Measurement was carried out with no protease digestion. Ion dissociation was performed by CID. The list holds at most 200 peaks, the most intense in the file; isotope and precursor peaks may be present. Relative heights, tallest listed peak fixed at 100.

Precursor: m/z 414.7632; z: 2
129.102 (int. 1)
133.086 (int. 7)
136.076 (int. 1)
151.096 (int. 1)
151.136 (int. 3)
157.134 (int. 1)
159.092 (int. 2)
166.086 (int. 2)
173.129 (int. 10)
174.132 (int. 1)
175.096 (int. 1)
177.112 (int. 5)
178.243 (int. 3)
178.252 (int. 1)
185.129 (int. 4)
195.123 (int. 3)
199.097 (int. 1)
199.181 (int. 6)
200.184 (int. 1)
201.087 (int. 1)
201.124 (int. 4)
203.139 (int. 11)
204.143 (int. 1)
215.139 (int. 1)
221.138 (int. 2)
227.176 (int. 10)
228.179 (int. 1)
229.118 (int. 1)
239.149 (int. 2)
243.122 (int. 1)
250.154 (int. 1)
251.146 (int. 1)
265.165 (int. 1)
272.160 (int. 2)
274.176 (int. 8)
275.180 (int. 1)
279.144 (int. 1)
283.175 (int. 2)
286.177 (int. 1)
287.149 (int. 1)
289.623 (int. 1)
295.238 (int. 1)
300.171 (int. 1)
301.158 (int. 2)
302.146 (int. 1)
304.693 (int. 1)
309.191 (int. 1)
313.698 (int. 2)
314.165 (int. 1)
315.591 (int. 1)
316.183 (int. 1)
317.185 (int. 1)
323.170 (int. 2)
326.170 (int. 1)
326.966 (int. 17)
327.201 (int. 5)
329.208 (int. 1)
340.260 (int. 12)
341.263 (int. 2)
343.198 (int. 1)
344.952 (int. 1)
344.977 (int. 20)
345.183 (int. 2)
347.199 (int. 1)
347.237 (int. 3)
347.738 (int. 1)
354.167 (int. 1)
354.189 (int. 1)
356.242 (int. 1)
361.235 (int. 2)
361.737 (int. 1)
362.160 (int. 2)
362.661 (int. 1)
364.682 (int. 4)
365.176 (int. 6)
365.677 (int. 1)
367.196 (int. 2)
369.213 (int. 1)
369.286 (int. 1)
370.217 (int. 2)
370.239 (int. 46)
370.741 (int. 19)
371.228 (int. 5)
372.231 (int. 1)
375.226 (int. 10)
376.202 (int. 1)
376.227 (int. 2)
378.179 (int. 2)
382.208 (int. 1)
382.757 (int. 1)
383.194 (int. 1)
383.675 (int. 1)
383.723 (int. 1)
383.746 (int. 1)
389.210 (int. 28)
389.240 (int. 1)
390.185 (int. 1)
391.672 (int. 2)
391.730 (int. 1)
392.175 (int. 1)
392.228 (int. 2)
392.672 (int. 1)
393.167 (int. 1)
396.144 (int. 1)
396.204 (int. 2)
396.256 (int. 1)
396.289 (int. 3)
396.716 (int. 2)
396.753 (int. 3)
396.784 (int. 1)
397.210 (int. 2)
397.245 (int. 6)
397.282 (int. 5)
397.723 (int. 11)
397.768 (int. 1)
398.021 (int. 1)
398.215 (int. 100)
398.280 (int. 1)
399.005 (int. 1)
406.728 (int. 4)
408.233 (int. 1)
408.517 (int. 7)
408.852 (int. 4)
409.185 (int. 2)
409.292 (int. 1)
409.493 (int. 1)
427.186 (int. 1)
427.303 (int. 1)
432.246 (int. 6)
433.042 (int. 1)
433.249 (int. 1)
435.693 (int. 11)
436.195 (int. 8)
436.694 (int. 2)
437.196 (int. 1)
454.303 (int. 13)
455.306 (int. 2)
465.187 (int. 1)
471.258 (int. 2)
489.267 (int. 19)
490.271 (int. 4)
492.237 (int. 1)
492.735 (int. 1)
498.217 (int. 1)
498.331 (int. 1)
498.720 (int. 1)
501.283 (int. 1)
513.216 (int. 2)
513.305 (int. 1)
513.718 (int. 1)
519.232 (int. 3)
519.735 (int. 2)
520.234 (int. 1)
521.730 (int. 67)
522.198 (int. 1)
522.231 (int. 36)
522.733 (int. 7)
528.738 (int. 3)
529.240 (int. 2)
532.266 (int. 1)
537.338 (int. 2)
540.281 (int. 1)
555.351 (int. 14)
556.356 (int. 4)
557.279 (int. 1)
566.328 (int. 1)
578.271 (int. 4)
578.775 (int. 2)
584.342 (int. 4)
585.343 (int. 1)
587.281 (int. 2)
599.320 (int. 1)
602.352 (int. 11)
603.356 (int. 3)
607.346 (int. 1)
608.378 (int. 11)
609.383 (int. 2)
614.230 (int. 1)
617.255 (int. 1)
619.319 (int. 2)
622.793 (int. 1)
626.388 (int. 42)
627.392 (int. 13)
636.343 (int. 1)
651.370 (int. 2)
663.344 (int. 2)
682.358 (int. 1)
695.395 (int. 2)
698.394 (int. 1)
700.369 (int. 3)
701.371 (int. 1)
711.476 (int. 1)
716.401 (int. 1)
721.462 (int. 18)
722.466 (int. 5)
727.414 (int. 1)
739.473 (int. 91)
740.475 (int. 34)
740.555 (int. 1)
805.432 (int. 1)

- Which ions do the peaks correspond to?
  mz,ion
185.129,y2-H2O
199.181,a2
200.184,a2 isotope
203.139,y2
204.143,y2 isotope
227.176,b2
228.179,b2 isotope
274.176,y3
275.180,y3 isotope
286.177,int(TAL)
340.260,b3
341.263,b3 isotope
343.198,int(GTAL)
369.286,a4
375.226,y4
376.227,y4 isotope
397.282,b4
432.246,y5
433.249,y5 isotope
454.303,b5
455.306,b5 isotope
471.258,y6-H2O
489.267,y6
490.271,y6 isotope
537.338,b6-H2O
555.351,b6
556.356,b6 isotope
584.342,y7-H2O
585.343,y7-H2O isotope
602.352,y7
603.356,y7 isotope
608.378,b7-H2O
609.383,b7-H2O isotope
626.388,b7
627.392,b7 isotope
711.476,a8
721.462,b8-H2O
722.466,b8-H2O isotope
739.473,b8
740.475,b8 isotope

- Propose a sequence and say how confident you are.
  #1 LLLGGTALA | very high